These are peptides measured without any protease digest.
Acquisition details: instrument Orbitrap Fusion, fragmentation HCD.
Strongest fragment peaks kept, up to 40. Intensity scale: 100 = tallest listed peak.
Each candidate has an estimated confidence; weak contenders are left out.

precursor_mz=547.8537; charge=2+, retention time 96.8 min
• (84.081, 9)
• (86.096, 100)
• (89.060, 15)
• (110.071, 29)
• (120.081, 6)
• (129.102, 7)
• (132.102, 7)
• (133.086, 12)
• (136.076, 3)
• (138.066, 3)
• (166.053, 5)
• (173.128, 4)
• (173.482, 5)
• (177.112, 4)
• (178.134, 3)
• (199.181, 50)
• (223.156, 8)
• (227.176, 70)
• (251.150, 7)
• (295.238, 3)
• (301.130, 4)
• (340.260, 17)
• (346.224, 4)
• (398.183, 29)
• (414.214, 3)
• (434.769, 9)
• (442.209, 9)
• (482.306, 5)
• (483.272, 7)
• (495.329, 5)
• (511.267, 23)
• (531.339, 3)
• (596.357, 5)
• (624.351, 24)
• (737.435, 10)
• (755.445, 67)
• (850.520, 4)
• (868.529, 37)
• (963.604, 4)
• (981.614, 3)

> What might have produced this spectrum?
ILIPYHILI (prob. 0.99)

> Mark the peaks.
ion	m/z
imm(L/I)	86.096
imm(H)	110.071
y1	132.102
imm(Y)	136.076
a2	199.181
internal HI-CO	223.156
b2	227.176
internal HI	251.150
internal YH	301.130
b3	340.260
internal PYH	398.183
internal YHI	414.214
y7++	434.769
b8++	482.306
y4	495.329
internal IPYH	511.267
internal PYHIL	624.351
b6	737.435
y6	755.445
b7	850.520
y7	868.529
b8	963.604
y8	981.614

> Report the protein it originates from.
DENN domain-containing protein 5A (DENND5A, Q6IQ26), residues 952 to 960.

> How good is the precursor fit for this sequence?
Computed m/z 547.8523, giving +2.6 ppm error.